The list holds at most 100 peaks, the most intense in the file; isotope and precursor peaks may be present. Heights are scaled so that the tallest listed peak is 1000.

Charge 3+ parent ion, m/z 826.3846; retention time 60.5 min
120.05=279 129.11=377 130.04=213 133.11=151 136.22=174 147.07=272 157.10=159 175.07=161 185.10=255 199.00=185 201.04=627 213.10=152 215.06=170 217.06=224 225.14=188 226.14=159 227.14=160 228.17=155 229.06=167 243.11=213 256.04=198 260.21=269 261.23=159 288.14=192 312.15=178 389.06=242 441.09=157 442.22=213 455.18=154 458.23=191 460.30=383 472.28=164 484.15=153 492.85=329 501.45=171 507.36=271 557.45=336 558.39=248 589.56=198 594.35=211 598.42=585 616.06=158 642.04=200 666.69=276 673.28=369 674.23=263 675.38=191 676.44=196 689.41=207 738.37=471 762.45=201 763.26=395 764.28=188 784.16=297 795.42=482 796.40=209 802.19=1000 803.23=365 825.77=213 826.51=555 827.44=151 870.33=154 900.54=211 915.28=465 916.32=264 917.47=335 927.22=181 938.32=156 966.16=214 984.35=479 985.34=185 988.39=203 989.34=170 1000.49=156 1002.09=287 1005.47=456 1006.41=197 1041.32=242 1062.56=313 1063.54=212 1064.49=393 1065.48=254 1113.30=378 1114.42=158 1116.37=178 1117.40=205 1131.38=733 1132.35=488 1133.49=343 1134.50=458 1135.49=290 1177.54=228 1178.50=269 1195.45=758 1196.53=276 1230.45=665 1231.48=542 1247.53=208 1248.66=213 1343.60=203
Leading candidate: HSGFEDELSEVLENQSSQ[Deamidated]AELK, 0.80; or HSGFEDELSEVLENQ[Deamidated]SSQAELK, 0.15
Organism: Homo sapiens
Measured neutral mass: 2476.132 Da
Interpreted peaks, assuming the first: immonium F = 120.05, y1-H2O = 129.11, y1 = 147.07, b4(2+) = 215.06, y2-NH3 = 243.11, y2 = 260.21, y3 = 389.06, y4-H2O = 442.22, b8(2+) = 458.23, y4 = 460.30, y13(2+) = 738.37, y7 = 763.26, y7 M+1 = 764.28, b7 = 802.19, b7 M+1 = 803.23, b8 = 915.28, b8 M+1 = 916.32, b9-H2O = 984.35, b9-H2O M+1 = 985.34, y9-NH3 = 988.39, b18-H2O(2+) = 1000.49, y9 = 1005.47, y9 M+1 = 1006.41, y10-NH3 = 1117.40, b10 = 1131.38, b10 M+1 = 1132.35, y10 = 1134.50, y10 M+1 = 1135.49, b11 = 1230.45, b11 M+1 = 1231.48, y11 = 1247.53, b12 = 1343.60

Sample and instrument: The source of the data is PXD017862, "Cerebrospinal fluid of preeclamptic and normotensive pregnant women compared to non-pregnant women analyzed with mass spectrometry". The sample material stems from Homo sapiens. Peptides were generated by digestion with trypsin. Peptides were fragmented with HCD and the spectra were recorded on Orbitrap Fusion Lumos. The fragment scans are low resolution (about ±0.5 m/z).